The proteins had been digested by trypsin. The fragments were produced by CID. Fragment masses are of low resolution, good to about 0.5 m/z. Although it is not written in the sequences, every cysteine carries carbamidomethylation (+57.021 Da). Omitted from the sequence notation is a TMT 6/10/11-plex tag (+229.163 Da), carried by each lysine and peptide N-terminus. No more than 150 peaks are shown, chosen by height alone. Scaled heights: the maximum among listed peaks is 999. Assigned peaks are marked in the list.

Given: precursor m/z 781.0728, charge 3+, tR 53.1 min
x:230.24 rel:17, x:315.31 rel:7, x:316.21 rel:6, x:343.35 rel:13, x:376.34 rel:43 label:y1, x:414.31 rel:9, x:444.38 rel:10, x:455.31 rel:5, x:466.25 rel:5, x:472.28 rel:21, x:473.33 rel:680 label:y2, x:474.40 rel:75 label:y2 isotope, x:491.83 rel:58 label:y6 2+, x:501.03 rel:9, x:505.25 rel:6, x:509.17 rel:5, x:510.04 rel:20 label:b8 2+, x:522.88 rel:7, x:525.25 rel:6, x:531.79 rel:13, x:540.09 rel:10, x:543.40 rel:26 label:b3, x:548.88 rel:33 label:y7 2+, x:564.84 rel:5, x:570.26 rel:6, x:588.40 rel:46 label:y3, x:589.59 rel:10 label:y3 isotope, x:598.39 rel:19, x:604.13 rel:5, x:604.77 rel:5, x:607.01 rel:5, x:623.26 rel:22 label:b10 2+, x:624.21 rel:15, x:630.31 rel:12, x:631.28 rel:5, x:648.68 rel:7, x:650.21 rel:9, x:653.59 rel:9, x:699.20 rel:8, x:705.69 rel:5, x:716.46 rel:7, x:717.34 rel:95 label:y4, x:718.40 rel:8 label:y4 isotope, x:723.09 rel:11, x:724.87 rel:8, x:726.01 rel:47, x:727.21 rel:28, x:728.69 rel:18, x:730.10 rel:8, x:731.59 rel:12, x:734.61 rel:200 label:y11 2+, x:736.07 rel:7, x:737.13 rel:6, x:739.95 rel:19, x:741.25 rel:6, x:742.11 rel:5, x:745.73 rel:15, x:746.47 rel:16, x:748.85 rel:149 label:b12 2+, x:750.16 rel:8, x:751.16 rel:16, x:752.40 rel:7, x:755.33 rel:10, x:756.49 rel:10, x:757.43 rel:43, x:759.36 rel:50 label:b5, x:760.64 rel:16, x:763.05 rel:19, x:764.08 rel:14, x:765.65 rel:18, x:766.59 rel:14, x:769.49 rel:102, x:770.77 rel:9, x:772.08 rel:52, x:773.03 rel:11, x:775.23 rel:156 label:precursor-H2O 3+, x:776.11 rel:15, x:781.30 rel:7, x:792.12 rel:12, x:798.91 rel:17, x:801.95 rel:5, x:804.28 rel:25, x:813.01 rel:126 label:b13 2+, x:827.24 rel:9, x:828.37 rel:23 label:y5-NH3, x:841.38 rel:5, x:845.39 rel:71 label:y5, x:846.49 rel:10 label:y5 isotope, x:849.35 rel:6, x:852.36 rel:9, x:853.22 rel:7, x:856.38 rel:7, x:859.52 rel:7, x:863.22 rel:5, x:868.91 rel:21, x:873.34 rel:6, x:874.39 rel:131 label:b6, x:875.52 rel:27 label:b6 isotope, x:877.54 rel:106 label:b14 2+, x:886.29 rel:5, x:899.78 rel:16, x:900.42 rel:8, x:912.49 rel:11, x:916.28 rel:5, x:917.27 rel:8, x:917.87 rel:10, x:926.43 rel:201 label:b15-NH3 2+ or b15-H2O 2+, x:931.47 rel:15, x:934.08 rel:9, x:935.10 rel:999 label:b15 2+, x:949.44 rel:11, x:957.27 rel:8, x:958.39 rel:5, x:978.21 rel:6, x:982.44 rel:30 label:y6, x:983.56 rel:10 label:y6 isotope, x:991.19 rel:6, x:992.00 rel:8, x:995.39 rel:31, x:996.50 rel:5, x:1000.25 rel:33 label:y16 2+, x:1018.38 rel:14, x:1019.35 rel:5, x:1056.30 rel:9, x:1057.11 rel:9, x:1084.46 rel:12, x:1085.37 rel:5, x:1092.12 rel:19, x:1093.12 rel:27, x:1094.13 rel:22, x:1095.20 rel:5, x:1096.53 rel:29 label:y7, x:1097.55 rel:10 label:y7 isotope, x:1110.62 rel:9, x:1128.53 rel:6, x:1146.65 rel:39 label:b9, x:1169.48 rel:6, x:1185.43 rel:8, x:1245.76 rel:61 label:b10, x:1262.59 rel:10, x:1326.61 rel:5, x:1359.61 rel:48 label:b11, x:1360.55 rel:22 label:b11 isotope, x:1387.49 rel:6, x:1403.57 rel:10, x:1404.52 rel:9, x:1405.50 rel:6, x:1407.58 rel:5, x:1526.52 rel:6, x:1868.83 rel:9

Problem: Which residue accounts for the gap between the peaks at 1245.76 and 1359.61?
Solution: The spacing of 113.85 matches asparagine (N), whose residue mass is 114.04.

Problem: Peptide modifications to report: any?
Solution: No.

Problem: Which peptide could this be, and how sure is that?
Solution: LTVSEDGSQVNHQEDPK
Confidence in the match: firm
Not ruled out: n/a

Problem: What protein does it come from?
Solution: Probable RNA polymerase II nuclear localization protein SLC7A6OS (Slc7a6os, Q7TPE5), residues 173 to 189.

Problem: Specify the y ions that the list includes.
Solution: y1, y2, y3, y4, y5, y6, y7, y11 and y16.

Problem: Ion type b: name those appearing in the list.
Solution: b3, b5, b6, b8, b9, b10, b11, b12, b13, b14 and b15.